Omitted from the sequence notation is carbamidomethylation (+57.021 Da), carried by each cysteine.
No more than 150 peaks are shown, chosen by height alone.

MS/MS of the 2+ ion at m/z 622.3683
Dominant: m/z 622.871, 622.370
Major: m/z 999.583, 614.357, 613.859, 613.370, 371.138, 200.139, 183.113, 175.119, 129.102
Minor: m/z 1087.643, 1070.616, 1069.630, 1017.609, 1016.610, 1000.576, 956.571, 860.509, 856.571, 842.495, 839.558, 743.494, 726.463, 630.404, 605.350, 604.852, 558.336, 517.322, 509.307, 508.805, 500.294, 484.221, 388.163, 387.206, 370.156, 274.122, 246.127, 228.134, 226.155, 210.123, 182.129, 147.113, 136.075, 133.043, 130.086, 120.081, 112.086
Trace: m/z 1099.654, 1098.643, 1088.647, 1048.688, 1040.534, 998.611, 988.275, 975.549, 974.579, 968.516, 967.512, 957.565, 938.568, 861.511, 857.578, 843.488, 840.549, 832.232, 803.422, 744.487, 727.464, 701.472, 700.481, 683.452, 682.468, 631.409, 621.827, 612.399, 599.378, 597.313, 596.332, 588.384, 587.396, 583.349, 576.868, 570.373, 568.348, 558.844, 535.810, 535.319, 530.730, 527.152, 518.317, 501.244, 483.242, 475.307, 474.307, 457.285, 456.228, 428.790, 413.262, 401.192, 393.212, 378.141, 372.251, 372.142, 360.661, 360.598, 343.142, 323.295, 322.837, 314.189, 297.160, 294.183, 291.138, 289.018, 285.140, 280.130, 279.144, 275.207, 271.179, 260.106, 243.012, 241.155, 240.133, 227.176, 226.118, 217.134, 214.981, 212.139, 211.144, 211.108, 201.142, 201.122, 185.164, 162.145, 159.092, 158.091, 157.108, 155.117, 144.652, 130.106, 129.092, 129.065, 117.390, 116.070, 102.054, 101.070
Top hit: QVCLLLSVRR [0.99]
Formula: C53H98N18O14S; Calculated mass: 1242.7231 Da; Precursor error: -0.8 ppm; Explained intensity: 68%; Cleavages seen: 7 of 9; Measured neutral mass: 1242.722 Da
Explained peaks:
  101.070 a1
  112.086 imm(R-NH3)
  133.043 imm(C(cam))
  157.108 y1-H2O
  158.091 y1-NH3
  175.119 y1
  183.113 internal LS-H2O
  200.139 a2
  201.122 internal LS
  201.142 a2 isotope
  210.123 b2-H2O
  211.108 b2-NH3
  227.176 internal LL
  228.134 b2
  246.127 internal CL-CO
  260.106 internal VC
  274.122 internal CL
  314.189 y2-NH3
  370.156 b3-H2O
  371.138 b3-NH3
  372.142 b3-NH3 isotope
  372.251 y6++
  387.206 internal CLL
  388.163 b3
  413.262 y3-NH3
  428.790 y7++
  483.242 b4-H2O
  484.221 b4-NH3
  500.294 y4-NH3
  501.244 b4
  508.805 y8++
  509.307 y8++ isotope
  517.322 y4
  535.319 b9++
  558.336 y9++
  596.332 b5-H2O
  597.313 b5-NH3
  612.399 y5-H2O
  613.370 parent-H2O++
  613.859 parent-NH3++
  614.357 parent-NH3++ isotope
  622.370 parent++
  622.871 parent++ isotope
  630.404 y5
  631.409 y5 isotope
  726.463 y6-NH3
  727.464 y6-NH3 isotope
  743.494 y6
  839.558 y7-NH3
  856.571 y7
  857.578 y7 isotope
  998.611 y8-H2O
  999.583 y8-NH3
  1016.610 y8
  1017.609 y8 isotope
  1069.630 b9
  1098.643 y9-NH3

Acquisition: Experimental condition: run type: standard. Fragment ions were generated by HCD. The peptides are synthetic standards.